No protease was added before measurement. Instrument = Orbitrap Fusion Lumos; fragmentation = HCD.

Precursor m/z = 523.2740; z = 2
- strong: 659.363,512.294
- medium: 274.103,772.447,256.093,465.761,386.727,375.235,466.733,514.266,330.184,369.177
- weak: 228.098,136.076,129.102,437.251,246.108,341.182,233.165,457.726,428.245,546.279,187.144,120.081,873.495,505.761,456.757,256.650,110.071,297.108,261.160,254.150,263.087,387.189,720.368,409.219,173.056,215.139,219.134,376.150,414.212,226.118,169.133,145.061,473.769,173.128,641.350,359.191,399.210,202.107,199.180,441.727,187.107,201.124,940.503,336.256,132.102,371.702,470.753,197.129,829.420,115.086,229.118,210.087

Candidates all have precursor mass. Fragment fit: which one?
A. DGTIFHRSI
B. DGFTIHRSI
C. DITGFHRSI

DGTIFHRSI, listed as A.

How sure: 0.99
Ions assigned: [(110.071, "immonium H"), (120.081, "immonium F"), (132.102, "y1+"), (145.061, "a2+"), (173.056, "b2+"), (187.144, "internal TI-CO"), (197.129, "internal TI-H2O"), (201.124, "y2-H2O+"), (215.139, "internal TI"), (219.134, "y2+"), (233.165, "internal IF-CO"), (246.108, "a3+"), (256.093, "b3-H2O+"), (256.650, "y4++"), (261.160, "internal IF"), (274.103, "b3+"), (330.184, "y5++"), (359.191, "a4+"), (369.177, "b4-H2O+"), (375.235, "y3+"), (386.727, "y6++"), (387.189, "b4+"), (414.212, "b7++"), (428.245, "y7-H2O++"), (437.251, "y7++"), (456.757, "y8-H2O++"), (457.726, "b8++"), (465.761, "y8++"), (512.294, "y4+"), (514.266, "parent-H2O++"), (641.350, "y5-H2O+"), (659.363, "y5+"), (772.447, "y6+"), (873.495, "y7+")]